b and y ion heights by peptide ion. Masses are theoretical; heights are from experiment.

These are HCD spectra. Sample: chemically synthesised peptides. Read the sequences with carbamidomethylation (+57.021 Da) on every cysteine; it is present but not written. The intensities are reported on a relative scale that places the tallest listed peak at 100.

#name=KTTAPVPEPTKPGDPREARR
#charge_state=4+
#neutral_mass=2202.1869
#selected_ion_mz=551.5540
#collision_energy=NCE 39
#MZ;I;annotation
175.12;19;y1+
230.15;4;b2+
384.22;33;b11+++
392.73;100;y6++
402.23;6;b4+
499.29;1;b5+
527.28;4;y9++
531.30;1;y4+
598.36;8;b6+
641.85;1;y11++
690.38;7;y12++
784.45;5;y6+
803.43;4;y14++
824.45;3;b8+

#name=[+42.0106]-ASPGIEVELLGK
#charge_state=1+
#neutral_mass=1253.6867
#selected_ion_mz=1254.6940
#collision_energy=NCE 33
#MZ;I;annotation
204.13;6;y2+
317.22;15;y3+
355.16;22;b4+
430.30;49;y4+
468.25;41;b5+
559.34;34;y5+
597.29;46;b6+
658.41;31;y6+
696.36;49;b7+
787.46;21;y7+
825.40;100;b8+
938.48;51;b9+
957.56;5;y9+
1051.57;7;b10+
1054.61;47;y10+
1141.65;30;y11+

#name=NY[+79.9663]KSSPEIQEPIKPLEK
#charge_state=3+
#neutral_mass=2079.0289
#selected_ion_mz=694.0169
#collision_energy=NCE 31
#MZ;I;annotation
147.11;16;y1+
276.16;7;y2+
358.08;22;b2+
379.15;2;b6++
389.24;1;y3+
412.77;44;y7++
443.67;15;b7++
477.29;3;y8++
486.29;55;y4+
500.21;17;b8++
541.32;7;y9++
564.24;15;b9++
573.21;5;b4+
597.86;10;y10++
614.39;19;y5+
628.76;8;b10++
660.24;17;b5+
710.91;21;y12++
727.47;7;y6+
754.42;7;y13++
757.29;1;b6+
797.94;17;y14++
824.52;100;y7+
861.99;16;y15++
886.33;46;b7+
902.95;3;b15++
953.57;28;y8+
967.47;3;b16++
999.42;25;b8+
1081.63;16;y9+
1127.48;6;b9+
1194.71;3;y10+
1256.52;9;b10+
1466.66;2;b12+

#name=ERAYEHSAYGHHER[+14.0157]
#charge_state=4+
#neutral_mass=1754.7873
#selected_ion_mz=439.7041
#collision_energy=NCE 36
#MZ;I;annotation
189.13;42;y1+
228.12;76;y3++
286.15;12;b2+
296.65;28;y4++
318.18;59;y2+
325.16;18;y5++
357.19;15;b3+
369.84;6;y9+++
393.68;35;b6++
406.69;24;y6++
437.20;30;b7++
442.21;15;y7++
455.24;84;y3+
467.21;4;y11+++
472.71;10;b8++
485.73;18;y8++
520.25;32;b4+
554.25;4;b9++
582.76;4;b10++
592.30;13;y4+
649.29;100;b5+
651.29;4;b11++
786.35;3;b6+
812.38;14;y6+
883.42;5;y7+
944.42;3;b8+
970.45;5;y8+
1164.51;7;b10+

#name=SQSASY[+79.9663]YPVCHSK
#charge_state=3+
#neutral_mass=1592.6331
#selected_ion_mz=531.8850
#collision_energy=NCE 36
#MZ;I;annotation
147.11;6;y1+
216.10;32;b2+
234.14;10;y2+
303.13;5;b3+
364.18;16;y6++
371.20;20;y3+
445.71;5;y7++
531.23;51;y4+
567.23;2;y8++
610.74;8;y9++
630.30;16;y5+
727.36;100;y6+
890.42;33;y7+
1133.45;5;y8+
1220.48;7;y9+

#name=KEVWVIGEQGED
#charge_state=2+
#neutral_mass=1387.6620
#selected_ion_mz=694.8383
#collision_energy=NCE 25
#MZ;I;annotation
134.04;6;y1+
258.14;5;b2+
263.09;7;y2+
320.11;14;y3+
357.21;28;b3+
448.17;26;y4+
471.26;1;b8++
535.29;3;b9++
543.29;26;b4+
563.80;12;b10++
577.21;4;y5+
628.32;14;b11++
634.23;51;y6+
642.36;62;b5+
747.32;46;y7+
755.45;100;b6+
812.47;8;b7+
846.38;14;y8+
941.51;19;b8+
1032.46;9;y9+
1069.57;22;b9+
1126.59;13;b10+
1131.53;1;y10+
1255.63;2;b11+

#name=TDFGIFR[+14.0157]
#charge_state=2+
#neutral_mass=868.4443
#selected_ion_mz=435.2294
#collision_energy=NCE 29
#MZ;I;annotation
189.13;10;y1+
217.08;38;b2+
327.19;4;y5++
336.20;19;y2+
421.17;2;b4+
449.29;16;y3+
506.31;84;y4+
653.38;100;y5+
768.40;20;y6+